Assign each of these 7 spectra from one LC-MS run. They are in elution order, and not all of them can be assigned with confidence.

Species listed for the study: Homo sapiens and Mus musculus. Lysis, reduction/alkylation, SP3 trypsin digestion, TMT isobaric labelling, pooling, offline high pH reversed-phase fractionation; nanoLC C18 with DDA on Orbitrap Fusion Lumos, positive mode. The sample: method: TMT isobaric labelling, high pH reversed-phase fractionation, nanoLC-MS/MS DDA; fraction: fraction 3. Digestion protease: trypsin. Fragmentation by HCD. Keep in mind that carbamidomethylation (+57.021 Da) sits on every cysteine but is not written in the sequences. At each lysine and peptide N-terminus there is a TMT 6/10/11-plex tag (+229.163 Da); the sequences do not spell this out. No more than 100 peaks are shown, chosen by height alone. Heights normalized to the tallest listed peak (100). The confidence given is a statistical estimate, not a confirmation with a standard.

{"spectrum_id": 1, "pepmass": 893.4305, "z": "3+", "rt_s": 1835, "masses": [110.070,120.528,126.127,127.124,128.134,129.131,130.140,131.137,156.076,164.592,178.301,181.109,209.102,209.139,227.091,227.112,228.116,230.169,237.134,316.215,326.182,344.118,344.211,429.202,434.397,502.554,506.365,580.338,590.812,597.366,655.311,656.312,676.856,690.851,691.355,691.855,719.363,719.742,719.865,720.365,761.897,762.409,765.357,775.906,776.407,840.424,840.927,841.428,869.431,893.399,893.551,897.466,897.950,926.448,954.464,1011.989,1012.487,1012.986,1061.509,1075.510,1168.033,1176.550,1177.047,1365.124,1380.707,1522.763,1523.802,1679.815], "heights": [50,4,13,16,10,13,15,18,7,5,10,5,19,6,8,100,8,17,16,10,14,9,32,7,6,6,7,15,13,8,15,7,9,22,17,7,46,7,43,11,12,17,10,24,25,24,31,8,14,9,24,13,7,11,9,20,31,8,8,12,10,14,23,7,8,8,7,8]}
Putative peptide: NPRPPSSQSAEGLEGGGGN[+0.9840]GSANVHA isolated at M+1
Confidence in the match: 0.90
Also possible: -
Ion assignments: 227.112 y2; 326.182 y3; 655.311 y7; 344.211 b1; 597.366 b3; 590.812 b9 2+; 1380.707 b11; 690.851 b11 2+; 719.363 b12 2+; 775.906 b13 2+; 840.424 b14 2+; 954.464 b18 2+; 1011.989 b19 2+; 1176.550 b23 2+; 209.102 y2-H2O; 580.338 b3-NH3; 1075.510 b21-NH3 2+; 1168.033 b23-NH3 2+; 316.215 a1; 209.139 int(VH-CO); 237.134 int(VH); 110.070 imm H; 230.169 whole tag; 126.127 reporter ion; 127.124 reporter ion; 128.134 reporter ion; 129.131 reporter ion; 130.140 reporter ion; 131.137 reporter ion; 228.116 y2 13C; 656.312 y7 13C; 691.355 b11 2+ 13C; 691.855 b11 2+ 13C2; 719.865 b12 2+ 13C; 720.365 b12 2+ 13C2; 776.407 b13 2+ 13C; 840.927 b14 2+ 13C; 841.428 b14 2+ 13C2; 1012.487 b19 2+ 13C; 1012.986 b19 2+ 13C2; 1177.047 b23 2+ 13C

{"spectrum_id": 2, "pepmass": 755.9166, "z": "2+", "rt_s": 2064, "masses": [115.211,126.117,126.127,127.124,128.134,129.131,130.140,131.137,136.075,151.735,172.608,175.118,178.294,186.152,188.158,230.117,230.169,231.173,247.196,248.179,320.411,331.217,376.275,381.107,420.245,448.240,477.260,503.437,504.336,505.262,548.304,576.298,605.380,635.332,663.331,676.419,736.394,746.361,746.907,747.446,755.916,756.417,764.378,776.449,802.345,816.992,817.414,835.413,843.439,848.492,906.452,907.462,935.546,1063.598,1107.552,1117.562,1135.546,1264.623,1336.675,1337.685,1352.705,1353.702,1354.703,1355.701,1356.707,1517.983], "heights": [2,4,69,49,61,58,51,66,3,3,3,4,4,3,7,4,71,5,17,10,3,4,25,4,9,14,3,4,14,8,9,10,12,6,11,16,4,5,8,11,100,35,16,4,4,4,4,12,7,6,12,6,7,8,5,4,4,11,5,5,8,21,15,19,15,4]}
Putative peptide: W[+31.9898]GASTAATQK
Confidence in the match: 0.90
Also possible: -
Ion assignments: 376.275 y1; 504.336 y2; 605.380 y3; 676.419 y4; 747.446 y5; 848.492 y6; 935.546 y7; 1063.598 y9; 448.240 b1; 505.262 b2; 576.298 b3; 663.331 b4; 764.378 b5; 835.413 b6; 906.452 b7; 1135.546 b9; 746.361 b5-H2O; 817.414 b6-H2O; 1117.562 b9-H2O; 420.245 a1; 477.260 a2; 548.304 a3; 635.332 a4; 746.907 precursor-H2O 2+; 755.916 precursor 2+; 230.169 whole tag; 126.117 reporter ion; 126.127 reporter ion; 127.124 reporter ion; 128.134 reporter ion; 129.131 reporter ion; 130.140 reporter ion; 131.137 reporter ion; 231.173 whole tag 13C; 756.417 precursor 2+ 13C; 907.462 b7 13C

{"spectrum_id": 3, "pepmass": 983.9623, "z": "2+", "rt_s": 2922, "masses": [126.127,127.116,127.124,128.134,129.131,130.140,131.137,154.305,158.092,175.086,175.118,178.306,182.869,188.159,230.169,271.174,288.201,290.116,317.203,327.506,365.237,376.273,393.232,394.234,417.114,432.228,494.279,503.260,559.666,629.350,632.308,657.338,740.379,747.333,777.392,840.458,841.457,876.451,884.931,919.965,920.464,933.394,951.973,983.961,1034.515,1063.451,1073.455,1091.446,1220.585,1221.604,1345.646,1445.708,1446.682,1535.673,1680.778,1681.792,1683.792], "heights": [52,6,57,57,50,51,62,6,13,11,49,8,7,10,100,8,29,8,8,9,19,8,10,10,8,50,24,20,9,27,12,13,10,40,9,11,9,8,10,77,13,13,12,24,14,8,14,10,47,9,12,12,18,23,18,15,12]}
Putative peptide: SDAEDGEGTVASW[+15.9949]ELR
Confidence in the match: 0.70
Also possible: -
Ion assignments: 175.118 y1; 288.201 y2; 777.392 y6; 876.451 y7; 1034.515 y9; 1220.585 y11; 1535.673 y14; 317.203 b1; 432.228 b2; 503.260 b3; 632.308 b4; 747.333 b5; 933.394 b7; 1091.446 b9; 158.092 y1-NH3; 271.174 y2-NH3; 1073.455 b9-H2O; 983.961 precursor 2+; 230.169 whole tag; 126.127 reporter ion; 127.124 reporter ion; 128.134 reporter ion; 129.131 reporter ion; 130.140 reporter ion; 131.137 reporter ion

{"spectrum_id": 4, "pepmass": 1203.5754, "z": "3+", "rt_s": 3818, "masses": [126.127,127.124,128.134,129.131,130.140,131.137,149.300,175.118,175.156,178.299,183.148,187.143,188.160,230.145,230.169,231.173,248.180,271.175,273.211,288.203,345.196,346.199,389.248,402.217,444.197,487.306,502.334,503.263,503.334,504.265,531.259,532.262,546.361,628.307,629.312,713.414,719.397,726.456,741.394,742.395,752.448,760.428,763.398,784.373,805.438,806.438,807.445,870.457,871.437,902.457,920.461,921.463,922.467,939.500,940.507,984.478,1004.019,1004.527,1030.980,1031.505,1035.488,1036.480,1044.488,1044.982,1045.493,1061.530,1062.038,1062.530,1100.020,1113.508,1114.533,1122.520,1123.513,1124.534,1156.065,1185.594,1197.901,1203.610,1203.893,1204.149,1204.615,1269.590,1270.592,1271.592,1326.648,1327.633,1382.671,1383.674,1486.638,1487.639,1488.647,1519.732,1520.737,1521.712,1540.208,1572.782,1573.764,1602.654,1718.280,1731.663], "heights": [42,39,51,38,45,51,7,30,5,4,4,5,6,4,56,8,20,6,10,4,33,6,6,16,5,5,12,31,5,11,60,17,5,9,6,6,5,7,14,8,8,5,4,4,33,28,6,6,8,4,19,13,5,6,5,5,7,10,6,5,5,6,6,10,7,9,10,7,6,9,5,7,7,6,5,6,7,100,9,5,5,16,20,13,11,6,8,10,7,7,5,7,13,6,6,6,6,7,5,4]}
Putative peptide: DGEPIENEEEDDEKHIFSDDSSELTIR isolated at M+2
Confidence in the match: 0.99
Also possible: -
Ion assignments: 175.118 y1; 288.203 y2; 389.248 y3; 502.334 y4; 805.438 y7; 920.461 y8; 1035.488 y9; 1122.520 y10; 1269.590 y11; 1382.671 y12; 1519.732 y13; 345.196 b1; 402.217 b2; 531.259 b3; 628.307 b4; 741.394 b5; 984.478 b7; 1486.638 b11; 1044.488 b14 2+; 271.175 y2-NH3; 902.457 y8-H2O; 503.263 a3; 487.306 int(EK); 230.169 whole tag; 126.127 reporter ion; 127.124 reporter ion; 128.134 reporter ion; 129.131 reporter ion; 130.140 reporter ion; 131.137 reporter ion; 231.173 whole tag 13C; 346.199 b1 13C; 503.334 y4 13C; 504.265 a3 13C; 532.262 b3 13C; 629.312 b4 13C; 742.395 b5 13C; 806.438 y7 13C; 807.445 y7 13C2; 921.463 y8 13C; 922.467 y8 13C2; 1044.982 b14 2+ 13C; 1270.592 y11 13C; 1271.592 y11 13C2; 1383.674 y12 13C; 1487.639 b11 13C; 1488.647 b11 13C2; 1520.737 y13 13C

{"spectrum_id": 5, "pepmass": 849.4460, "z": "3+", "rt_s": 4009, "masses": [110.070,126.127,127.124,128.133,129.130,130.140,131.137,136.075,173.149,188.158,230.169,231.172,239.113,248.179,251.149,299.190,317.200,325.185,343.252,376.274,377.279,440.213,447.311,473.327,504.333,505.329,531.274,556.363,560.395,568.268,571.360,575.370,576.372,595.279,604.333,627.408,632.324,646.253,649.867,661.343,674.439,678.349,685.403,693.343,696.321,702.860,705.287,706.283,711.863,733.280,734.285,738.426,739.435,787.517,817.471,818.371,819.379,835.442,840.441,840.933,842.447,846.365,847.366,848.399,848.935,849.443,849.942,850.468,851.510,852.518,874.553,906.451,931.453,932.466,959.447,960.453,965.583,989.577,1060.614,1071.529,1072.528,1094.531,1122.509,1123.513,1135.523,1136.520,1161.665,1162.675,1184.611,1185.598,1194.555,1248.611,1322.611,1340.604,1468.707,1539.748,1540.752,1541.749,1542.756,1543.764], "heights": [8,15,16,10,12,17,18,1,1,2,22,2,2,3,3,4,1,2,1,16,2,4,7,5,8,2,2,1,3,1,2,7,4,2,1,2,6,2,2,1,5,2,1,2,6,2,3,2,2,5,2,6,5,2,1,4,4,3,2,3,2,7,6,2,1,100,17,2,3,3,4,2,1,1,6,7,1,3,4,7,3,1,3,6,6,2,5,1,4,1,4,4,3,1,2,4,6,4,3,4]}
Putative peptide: SMM[+15.9949]TPINDLHTADSLNLAK
Confidence in the match: 0.55
Also possible: SM[+15.9949]MTPINDLHTADSLNLAK (confidence 0.35)
The site of the modification is ambiguous.
Ion assignments (best match): 376.274 y1; 447.311 y2; 560.395 y3; 674.439 y4; 787.517 y5; 874.553 y6; 989.577 y7; 1060.614 y8; 1161.665 y9; 649.867 y10 2+; 317.200 b1; 595.279 b3; 696.321 b4; 906.451 b6; 1135.523 b8; 1248.611 b9; 693.343 b10 2+; 531.274 b3-CH4SO; 632.324 b4-CH4SO; 1071.529 b8-CH4SO; 1184.611 b9-CH4SO; 1468.707 b11-H2O; 1539.748 b12-H2O; 1540.752 b12-NH3; 849.443 precursor 3+; 325.185 int(PIN); 440.213 int(PIND); 110.070 imm H; 230.169 whole tag; 126.127 reporter ion; 127.124 reporter ion; 128.133 reporter ion; 129.130 reporter ion; 130.140 reporter ion; 131.137 reporter ion; 231.172 whole tag 13C; 377.279 y1 13C; 1072.528 b8-CH4SO 13C; 1136.520 b8 13C; 1162.675 y9 13C; 1541.749 b12-NH3 13C; 1542.756 b12-NH3 13C2; 1543.764 b12-NH3 13C3

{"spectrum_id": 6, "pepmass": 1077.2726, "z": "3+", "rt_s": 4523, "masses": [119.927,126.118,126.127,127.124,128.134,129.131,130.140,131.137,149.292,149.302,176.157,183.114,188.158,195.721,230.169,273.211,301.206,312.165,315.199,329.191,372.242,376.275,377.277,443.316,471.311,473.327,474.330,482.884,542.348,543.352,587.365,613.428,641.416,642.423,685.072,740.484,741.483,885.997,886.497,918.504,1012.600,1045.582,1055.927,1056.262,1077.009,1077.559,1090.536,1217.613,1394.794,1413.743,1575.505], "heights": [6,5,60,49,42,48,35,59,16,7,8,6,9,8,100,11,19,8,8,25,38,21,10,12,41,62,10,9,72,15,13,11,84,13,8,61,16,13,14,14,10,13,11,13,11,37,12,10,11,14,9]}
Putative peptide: AAVAVVPLLSEDKPVTM[+15.9949]SETENPK isolated at M+1
Confidence in the match: 0.85
Also possible: -
Ion assignments: 376.275 y1; 473.327 y2; 587.365 y3; 301.206 b1; 372.242 b2; 471.311 b3; 542.348 b4; 641.416 b5; 740.484 b6; 1394.794 b12; 1217.613 y9-CH4SO; 1413.743 y11-CH4SO; 273.211 a1; 443.316 a3; 230.169 whole tag; 126.118 reporter ion; 126.127 reporter ion; 127.124 reporter ion; 128.134 reporter ion; 129.131 reporter ion; 130.140 reporter ion; 131.137 reporter ion; 377.277 y1 13C; 474.330 y2 13C; 543.352 b4 13C; 642.423 b5 13C; 741.483 b6 13C

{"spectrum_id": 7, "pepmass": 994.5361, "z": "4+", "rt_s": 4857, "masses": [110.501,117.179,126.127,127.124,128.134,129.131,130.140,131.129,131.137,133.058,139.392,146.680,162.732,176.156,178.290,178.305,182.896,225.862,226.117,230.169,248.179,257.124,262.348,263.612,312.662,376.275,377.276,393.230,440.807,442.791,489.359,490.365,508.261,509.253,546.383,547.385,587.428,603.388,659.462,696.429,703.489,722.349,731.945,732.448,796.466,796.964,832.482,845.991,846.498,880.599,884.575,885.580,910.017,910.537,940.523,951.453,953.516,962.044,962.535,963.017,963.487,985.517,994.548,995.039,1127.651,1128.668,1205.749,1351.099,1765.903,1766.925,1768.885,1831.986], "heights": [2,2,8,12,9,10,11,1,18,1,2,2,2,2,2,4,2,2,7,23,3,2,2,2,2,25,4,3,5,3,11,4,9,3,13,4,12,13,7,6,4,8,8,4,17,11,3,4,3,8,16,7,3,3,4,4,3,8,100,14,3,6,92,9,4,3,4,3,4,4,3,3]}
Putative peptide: KPPVPLDWAEVQSQGEANADQQNEPQLGLK isolated at M+1
Confidence in the match: 0.80
Also possible: -
Ion assignments: 376.275 y1; 489.359 y2; 546.383 y3; 659.462 y4; 884.575 y6; 442.791 y6 2+; 1127.651 y8; 587.428 b1; 880.599 b4; 440.807 b4 2+; 1205.749 b7; 603.388 b7 2+; 696.429 b8 2+; 731.945 b9 2+; 796.466 b10 2+; 845.991 b11 2+; 910.017 b12 2+; 257.124 int(ANA); 230.169 whole tag; 126.127 reporter ion; 127.124 reporter ion; 128.134 reporter ion; 129.131 reporter ion; 130.140 reporter ion; 131.137 reporter ion; 377.276 y1 13C; 490.365 y2 13C; 547.385 y3 13C; 732.448 b9 2+ 13C; 796.964 b10 2+ 13C; 846.498 b11 2+ 13C; 885.580 y6 13C